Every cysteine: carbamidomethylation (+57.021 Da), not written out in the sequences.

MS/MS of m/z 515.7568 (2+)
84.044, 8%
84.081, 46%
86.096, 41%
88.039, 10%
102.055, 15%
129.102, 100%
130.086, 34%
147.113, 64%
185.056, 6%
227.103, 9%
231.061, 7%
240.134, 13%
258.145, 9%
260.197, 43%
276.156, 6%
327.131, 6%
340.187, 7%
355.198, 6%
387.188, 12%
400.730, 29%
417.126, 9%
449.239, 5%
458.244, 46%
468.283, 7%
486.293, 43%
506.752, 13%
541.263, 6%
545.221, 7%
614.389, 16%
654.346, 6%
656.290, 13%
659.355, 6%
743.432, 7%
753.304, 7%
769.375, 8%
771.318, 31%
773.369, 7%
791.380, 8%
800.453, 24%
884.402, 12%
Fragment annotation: 147.11 = y1+, 260.20 = y2+, 486.29 = y4+, 614.39 = y5+, 743.43 = y6+, 800.45 = y7+, 400.73 = y7++, 458.24 = y8++, 231.06 = b2+, 417.13 = b4+, 545.22 = b5+, 771.32 = b7+, 884.40 = b8+, 129.10 = y1-H2O+, 130.09 = y1-NH3+, 468.28 = y4-H2O+, 449.24 = y8-H2O++, 753.30 = b7-H2O+, 88.04 = a1+, 506.75 = parent-H2O++, 227.10 = int PE, 240.13 = int EK-H2O, 258.15 = int EK, 340.19 = int PEI, 355.20 = int EKP, 84.04 = E-H2O immonium, 84.08 = K-NH3 immonium, 86.10 = L/I immonium, 102.06 = E immonium
Proposed peptide: DN[+0.9840]GEKPEIK [0.99]
Molecular formula: C43H71N11O18 | Theoretical neutral mass: 1029.4979 Da | Explained intensity: 89% | Backbone bonds with an ion: 7 of 8 | Observed mass: 1029.499 Da | Residues whose order the peaks leave open: P6-E7

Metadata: Sample organism: Borreliella burgdorferi. Experimental condition: run type: fraction series; strain: B31-5A4; extract: total proteome, high pH reversed-phase fractionation; fraction: fraction 3.